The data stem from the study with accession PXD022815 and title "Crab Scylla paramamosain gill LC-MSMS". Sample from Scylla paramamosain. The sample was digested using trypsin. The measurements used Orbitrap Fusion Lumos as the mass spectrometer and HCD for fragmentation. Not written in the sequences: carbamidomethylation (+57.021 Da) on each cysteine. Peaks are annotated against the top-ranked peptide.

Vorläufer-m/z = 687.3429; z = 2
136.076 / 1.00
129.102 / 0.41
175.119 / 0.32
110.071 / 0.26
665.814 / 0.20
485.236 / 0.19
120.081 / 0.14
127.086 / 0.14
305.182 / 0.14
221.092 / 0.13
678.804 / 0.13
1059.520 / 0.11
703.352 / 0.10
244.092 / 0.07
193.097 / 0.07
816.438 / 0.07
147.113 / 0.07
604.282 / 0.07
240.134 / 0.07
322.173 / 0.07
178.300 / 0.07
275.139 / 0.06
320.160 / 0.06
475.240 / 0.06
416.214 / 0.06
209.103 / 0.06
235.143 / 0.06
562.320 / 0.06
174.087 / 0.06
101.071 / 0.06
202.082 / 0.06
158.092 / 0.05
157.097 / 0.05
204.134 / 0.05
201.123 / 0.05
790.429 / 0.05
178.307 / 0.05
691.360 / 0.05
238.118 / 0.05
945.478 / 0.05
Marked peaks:
- y1, 175.12
- y3, 475.24
- y4, 604.28
- y5, 703.35
- y6, 816.44
- y7, 945.48
- y8, 1059.52
- b2, 202.08
- y1-17, 158.09
- a2, 174.09
- int. SL, 201.12
- int. NE, 244.09
- imm(H), 110.07
- imm(Y), 136.08
Possible peptides: {"NSLNELVEYHR": 0.99}
Modifications: none
Elemental formula: C59H92N18O20
Theoretical neutral mass: 1372.6735 Da
Mass error: -1.7 ppm
Intensity explained: 48%
Cleavages seen: 8 of 10
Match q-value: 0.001
Organism: Scylla paramamosain
Precursor neutral mass: 1372.671 Da
Peptide ends: one end was not made by the enzyme